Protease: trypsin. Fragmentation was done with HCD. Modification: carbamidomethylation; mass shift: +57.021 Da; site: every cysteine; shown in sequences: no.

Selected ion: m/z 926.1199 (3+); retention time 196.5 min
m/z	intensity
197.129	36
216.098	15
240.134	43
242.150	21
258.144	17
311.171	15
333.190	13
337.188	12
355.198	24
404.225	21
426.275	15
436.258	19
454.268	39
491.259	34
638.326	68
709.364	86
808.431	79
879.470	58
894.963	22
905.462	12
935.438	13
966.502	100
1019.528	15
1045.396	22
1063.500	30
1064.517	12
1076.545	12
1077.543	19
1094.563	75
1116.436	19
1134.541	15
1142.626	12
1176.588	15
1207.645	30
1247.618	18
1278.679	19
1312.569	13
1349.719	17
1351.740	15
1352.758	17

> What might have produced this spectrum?
GTVPVPEGCSPCSVAALQSAVAFSASAR, probability 0.99

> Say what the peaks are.
* 333.190 = y3 +SAR
* 404.225 = y4 +A
* 491.259 = y5 +S
* 638.326 = y6 +F
* 709.364 = y7 +A
* 808.431 = y8 +V
* 879.470 = y9 +A
* 966.502 = y10 +S
* 1094.563 = y11 +Q
* 1207.645 = y12 +L
* 1278.679 = y13 +A
* 1349.719 = y14 +A
* 258.144 = b3 +GTV
* 355.198 = b4 +P
* 454.268 = b5 +V
* 1076.545 = y11-H2O
* 1077.543 = y11-NH3
* 240.134 = b3-H2O
* 337.188 = b4-H2O
* 436.258 = b5-H2O
* 426.275 = a5
* 197.129 = internal-VP
* 216.098 = internal-QS
* 242.150 = internal-LQ

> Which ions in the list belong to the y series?
y3, y4, y5, y6, y7, y8, y9, y10, y11, y12, y13 and y14.

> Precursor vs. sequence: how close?
That is an error of +2.1 ppm, since the calculated m/z is 926.1179.